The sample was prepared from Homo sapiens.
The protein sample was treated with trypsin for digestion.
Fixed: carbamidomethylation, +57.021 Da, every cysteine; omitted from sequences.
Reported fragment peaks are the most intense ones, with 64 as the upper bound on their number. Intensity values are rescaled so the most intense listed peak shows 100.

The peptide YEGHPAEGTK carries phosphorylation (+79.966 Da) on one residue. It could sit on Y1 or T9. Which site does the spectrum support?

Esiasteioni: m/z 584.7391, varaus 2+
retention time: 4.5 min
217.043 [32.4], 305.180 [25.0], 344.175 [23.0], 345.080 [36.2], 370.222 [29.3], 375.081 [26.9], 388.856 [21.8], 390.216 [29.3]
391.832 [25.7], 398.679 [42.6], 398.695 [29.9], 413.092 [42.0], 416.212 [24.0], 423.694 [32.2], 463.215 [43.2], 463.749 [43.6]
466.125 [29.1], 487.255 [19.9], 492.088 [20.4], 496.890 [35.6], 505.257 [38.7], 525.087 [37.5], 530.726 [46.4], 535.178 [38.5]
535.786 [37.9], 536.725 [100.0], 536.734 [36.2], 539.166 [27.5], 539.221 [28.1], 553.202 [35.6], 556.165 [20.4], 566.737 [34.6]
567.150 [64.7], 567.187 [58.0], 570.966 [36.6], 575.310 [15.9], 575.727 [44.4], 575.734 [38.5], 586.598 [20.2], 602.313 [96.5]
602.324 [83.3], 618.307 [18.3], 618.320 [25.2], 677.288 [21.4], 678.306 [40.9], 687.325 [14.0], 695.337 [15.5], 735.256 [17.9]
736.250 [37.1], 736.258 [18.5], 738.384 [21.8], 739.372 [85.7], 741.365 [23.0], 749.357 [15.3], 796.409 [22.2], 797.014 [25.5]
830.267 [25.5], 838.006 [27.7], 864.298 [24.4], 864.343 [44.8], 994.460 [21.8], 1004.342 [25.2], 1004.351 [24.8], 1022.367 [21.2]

Placement on Y1 fits b4 at 567.150, y6 at 602.313 and y7 at 739.372; placement on T9 does not. The modification resides on Y1; written in full, Y(ph)EGHPAEGTK.

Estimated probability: 0.99
Fragment matches:
- 602.313: y6
- 739.372: y7
- 567.150: b4
- 463.215: y9++
- 505.257: y5
- 575.734: p-H2O++
- 345.080: a2
- 398.695: y8++
- 539.166: a4
- 305.180: y3
- 1004.351: b9-H2O
- 864.298: b7
- 416.212: y4-H2O
- 796.409: y8
- 1022.367: b9
- 487.255: y5-H2O
- 735.256: b6